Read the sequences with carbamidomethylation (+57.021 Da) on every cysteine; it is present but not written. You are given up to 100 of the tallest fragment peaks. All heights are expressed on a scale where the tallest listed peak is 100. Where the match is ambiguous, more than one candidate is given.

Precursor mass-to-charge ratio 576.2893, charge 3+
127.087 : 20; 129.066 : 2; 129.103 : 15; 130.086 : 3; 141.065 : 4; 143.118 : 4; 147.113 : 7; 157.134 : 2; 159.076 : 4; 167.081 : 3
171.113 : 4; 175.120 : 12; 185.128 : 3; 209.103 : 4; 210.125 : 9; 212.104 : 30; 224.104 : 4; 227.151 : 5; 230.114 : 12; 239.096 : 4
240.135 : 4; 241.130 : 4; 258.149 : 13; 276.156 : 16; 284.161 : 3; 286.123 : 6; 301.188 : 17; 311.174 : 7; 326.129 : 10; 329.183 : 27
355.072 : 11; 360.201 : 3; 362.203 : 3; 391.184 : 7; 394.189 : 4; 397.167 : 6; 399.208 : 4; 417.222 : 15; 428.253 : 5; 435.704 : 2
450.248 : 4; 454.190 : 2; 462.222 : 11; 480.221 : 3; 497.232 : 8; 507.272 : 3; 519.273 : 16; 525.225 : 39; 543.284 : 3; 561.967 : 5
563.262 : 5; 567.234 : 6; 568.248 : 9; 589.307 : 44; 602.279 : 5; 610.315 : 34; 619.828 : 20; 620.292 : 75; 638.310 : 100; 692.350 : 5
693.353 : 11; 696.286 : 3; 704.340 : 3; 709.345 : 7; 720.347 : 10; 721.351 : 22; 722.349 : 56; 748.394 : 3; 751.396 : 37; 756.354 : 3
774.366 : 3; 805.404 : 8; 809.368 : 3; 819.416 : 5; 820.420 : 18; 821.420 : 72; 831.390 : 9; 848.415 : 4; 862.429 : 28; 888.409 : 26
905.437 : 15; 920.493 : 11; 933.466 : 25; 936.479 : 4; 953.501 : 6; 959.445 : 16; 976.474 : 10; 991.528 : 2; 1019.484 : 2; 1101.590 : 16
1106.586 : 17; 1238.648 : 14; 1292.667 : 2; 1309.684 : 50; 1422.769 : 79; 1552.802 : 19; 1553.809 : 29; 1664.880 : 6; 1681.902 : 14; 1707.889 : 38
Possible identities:
  MGHAGAIIAGGK(+43.01)GTADEK	probable, 90%
Formula: C71H119N23O25S
Theoretical neutral mass: 1725.8468 Da
Mass error: -0.4 ppm
Explained intensity: 36%
Measured neutral mass: 1725.846 Da
Order taken from the database: M1-H3, G13-T14
Ions assigned: 147.113 = y1+; 276.156 = y2+; 391.184 = y3+; 462.222 = y4+; 620.292 = y6+; 848.415 = y8+; 905.437 = y9+; 976.474 = y10+; 326.129 = b3+; 397.167 = b4+; 454.190 = b5+; 525.225 = b6+; 638.310 = b7+; 751.396 = b8+; 936.479 = b11+; 129.103 = y1-H2O+; 130.086 = y1-NH3+; 258.149 = y2-H2O+; 602.279 = y6-H2O+; 774.366 = y7-NH3+; 831.390 = y8-NH3+; 888.409 = y9-NH3+; 959.445 = y10-NH3+; 497.232 = a6+; 610.315 = a7+; 212.104 = internal-GTA-H2O; 230.114 = internal-GTA

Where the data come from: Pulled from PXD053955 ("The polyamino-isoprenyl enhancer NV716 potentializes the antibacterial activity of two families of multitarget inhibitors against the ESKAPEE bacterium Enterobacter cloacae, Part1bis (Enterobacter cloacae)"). The biological material was derived from Enterobacter cloacae. Conditions of this sample: strain: ATCC 23355; material: cell lysate; extract: streptavidin enrichment of click-labelled proteins. Proteolytic enzyme: trypsin. Spectra were acquired on Q Exactive Plus. Fragment m/z values are singly charged equivalents where a charge could be assigned, and as recorded otherwise.